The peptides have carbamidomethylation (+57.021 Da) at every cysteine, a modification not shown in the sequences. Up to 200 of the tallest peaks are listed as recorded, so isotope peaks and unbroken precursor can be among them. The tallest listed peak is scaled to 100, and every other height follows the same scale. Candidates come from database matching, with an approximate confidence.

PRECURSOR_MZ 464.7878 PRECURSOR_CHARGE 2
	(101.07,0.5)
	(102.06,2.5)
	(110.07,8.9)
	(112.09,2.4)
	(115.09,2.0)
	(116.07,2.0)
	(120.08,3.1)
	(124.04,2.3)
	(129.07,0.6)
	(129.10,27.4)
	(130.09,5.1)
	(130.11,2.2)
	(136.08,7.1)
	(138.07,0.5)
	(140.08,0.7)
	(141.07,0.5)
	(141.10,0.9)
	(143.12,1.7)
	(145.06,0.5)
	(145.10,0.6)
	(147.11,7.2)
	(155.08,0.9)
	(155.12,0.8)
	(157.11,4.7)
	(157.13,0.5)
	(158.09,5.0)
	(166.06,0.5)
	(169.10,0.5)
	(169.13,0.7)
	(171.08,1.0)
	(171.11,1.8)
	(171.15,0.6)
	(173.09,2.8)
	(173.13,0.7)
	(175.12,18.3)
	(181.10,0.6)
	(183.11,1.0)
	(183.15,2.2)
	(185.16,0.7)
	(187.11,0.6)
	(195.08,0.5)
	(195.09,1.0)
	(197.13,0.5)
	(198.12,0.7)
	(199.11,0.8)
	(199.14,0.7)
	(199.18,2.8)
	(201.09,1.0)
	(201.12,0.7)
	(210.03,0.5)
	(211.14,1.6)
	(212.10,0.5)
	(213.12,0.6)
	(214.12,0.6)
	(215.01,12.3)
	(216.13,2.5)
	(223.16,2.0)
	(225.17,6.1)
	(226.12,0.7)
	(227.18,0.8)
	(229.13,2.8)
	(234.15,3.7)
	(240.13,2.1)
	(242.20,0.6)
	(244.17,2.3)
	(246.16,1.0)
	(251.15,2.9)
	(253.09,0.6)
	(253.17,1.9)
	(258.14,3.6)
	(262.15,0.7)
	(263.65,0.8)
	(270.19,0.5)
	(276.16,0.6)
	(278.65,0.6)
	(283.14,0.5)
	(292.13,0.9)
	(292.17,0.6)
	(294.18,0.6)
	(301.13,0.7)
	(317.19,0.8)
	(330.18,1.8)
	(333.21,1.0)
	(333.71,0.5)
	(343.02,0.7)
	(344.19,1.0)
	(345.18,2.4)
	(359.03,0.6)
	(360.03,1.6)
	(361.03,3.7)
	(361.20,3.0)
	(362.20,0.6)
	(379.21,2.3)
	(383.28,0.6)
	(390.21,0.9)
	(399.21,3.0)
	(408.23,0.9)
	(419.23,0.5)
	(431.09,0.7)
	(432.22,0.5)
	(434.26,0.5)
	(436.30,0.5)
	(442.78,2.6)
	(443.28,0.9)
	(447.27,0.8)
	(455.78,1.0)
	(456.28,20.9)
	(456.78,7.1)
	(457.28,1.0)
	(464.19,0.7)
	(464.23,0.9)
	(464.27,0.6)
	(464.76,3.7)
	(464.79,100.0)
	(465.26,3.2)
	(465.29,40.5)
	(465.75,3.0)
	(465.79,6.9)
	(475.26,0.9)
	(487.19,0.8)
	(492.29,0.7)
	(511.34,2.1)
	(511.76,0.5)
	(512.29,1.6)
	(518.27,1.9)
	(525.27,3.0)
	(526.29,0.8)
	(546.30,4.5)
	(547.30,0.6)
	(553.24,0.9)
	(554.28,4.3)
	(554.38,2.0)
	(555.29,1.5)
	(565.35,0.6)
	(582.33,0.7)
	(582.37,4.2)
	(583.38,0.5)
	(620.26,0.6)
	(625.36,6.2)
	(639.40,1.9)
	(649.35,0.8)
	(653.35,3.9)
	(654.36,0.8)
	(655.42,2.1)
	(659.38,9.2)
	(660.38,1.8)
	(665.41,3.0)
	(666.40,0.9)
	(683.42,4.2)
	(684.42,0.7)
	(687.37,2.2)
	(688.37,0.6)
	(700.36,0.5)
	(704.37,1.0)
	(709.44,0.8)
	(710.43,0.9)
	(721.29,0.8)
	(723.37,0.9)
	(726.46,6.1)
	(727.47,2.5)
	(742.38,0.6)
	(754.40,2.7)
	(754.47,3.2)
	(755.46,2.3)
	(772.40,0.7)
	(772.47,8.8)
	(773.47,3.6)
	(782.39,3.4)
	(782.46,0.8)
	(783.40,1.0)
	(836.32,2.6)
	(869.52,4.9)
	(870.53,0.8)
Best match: RLLAGATAR
ID confidence: high
Close rivals: -
Modified residues: none
Molecular formula: C39H73N15O11
Explained intensity: 53%
Source protein: Mitochondrial coenzyme A diphosphatase NUDT8 (NUDT8, Q8WV74)
Protein positions: 16-24
Taxon: Homo sapiens
Measured neutral mass: 927.561 Da
Order taken from the database: none
Labelled peaks: 175.12 y1, 246.16 y2, 475.26 y5, 546.30 y6, 659.38 y7, 772.47 y8, 270.19 b2, 383.28 b3, 511.34 b5, 582.37 b6, 683.42 b7, 754.47 b8, 157.11 y1-H2O, 158.09 y1-NH3, 229.13 y2-NH3, 330.18 y3-NH3, 253.17 b2-NH3, 436.30 b4-H2O, 565.35 b6-NH3, 665.41 b7-H2O, 666.40 b7-NH3, 333.21 b7-H2O^2+, 242.20 a2, 554.38 a6, 655.42 a7, 726.46 a8, 455.78 precursor-H2O^2+, 456.28 precursor-NH3^2+, 464.79 precursor^2+, 112.09 immonium R-NH3, 333.71 b7-H2O^2+ 13C, 456.78 precursor-NH3^2+ 13C, 457.28 precursor-NH3^2+ 13C2, 465.29 precursor^2+ 13C, 465.79 precursor^2+ 13C2, 547.30 y6 13C, 583.38 b6 13C, 660.38 y7 13C, 684.42 b7 13C, 727.47 a8 13C, 773.47 y8 13C

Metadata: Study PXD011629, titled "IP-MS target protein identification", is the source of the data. Sample details: material: SDS-PAGE gel band of immunoprecipitate; treatment: immunoprecipitation with monoclonal antibody; extract: antibody pull-down, in-gel digest. Proteolysis was carried out with trypsin. Acquired with HCD fragmentation.